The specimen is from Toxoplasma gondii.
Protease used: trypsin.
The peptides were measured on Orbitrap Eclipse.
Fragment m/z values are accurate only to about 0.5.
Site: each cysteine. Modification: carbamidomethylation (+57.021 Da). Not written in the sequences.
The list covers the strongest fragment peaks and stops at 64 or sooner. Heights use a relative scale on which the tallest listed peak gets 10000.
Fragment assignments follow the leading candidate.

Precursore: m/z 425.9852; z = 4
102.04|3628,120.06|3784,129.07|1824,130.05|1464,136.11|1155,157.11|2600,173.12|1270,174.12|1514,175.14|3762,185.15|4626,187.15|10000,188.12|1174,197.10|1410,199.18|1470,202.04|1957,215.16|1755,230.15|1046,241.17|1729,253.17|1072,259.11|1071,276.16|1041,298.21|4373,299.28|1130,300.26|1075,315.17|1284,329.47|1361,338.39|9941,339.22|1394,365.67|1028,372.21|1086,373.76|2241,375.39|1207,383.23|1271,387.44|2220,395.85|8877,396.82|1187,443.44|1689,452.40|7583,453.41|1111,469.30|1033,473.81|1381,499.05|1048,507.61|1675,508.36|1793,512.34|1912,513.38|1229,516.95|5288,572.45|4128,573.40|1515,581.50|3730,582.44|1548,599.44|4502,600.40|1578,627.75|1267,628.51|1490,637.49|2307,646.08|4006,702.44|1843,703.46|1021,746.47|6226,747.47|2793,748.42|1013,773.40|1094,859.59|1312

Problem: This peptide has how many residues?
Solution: 14 amino acid residues.

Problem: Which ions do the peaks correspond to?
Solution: 175.14 y1 | 338.39 y5++ | 395.85 y6++ | 452.40 y7++ | 516.95 y8++ | 581.50 y9++ | 646.08 y10++ | 702.44 y11++ | 185.15 b2 | 298.21 b3 | 773.40 y6-NH3 | 157.11 a2 or y1-H2O

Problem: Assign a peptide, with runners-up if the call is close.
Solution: LALIEEEIDSEKRR (secure, 99%)

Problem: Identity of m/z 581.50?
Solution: For m/z 581.50, the assignment is y9++: the last 9 residues (EEIDSEKRR), charge 2+.

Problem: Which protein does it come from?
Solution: Uncharacterized protein (TGME49_220370, S8F8Q9), residues 672 to 685.